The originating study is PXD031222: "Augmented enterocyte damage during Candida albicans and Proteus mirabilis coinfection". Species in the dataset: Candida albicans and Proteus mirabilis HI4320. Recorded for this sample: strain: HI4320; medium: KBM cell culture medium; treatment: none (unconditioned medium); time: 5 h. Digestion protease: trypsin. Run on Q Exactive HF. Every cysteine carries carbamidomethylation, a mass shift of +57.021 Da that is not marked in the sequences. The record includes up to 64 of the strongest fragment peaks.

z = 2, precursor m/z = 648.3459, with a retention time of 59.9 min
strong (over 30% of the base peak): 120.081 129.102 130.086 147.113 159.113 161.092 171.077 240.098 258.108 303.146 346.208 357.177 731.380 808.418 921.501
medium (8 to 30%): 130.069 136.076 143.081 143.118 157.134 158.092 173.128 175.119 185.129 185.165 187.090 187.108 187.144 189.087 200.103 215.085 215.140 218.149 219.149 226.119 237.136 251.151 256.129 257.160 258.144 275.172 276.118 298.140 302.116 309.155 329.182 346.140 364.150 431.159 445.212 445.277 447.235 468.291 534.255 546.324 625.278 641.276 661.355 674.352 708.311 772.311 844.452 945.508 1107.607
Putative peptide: TSSVIFDTVAQK
Probability: 99%
Calculated mass: 1294.6769 Da | Error: +0.3 ppm | Intensity explained: 51% | Cleavages seen: 10 of 11 | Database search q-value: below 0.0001 | Protein: Cystathionine beta-lyase (metC, B4F2Y6) | Neutral mass: 1294.677 Da
Assigned peaks: y1 at 147.11 | y2 at 275.17 | y3 at 346.21 | y4 at 445.28 | y5 at 546.32 | y6 at 661.36 | y7 at 808.42 | y8 at 921.50 | y10 at 1107.61 | b2 at 189.09 | b3 at 276.12 | y1-H2O at 129.10 | y1-NH3 at 130.09 | y2-H2O at 257.16 | y2-NH3 at 258.14 | y3-NH3 at 329.18 | b2-H2O at 171.08 | b3-H2O at 258.11 | b4-H2O at 357.18 | a2 at 161.09 | SV-CO internal at 159.11 | SV internal at 187.11 | AQ internal at 200.10 | FDT-H2O internal at 346.14 | FDT internal at 364.15 | imm. F at 120.08
Another precursor seems to contribute: ALMHGDM[Oxidation]PQTIGGGIGQSR [z=3] - y1 at 175.12 | b2 at 185.13 | b6 at 625.28 | y8 at 731.38 | b7 at 772.31 | y10 at 945.51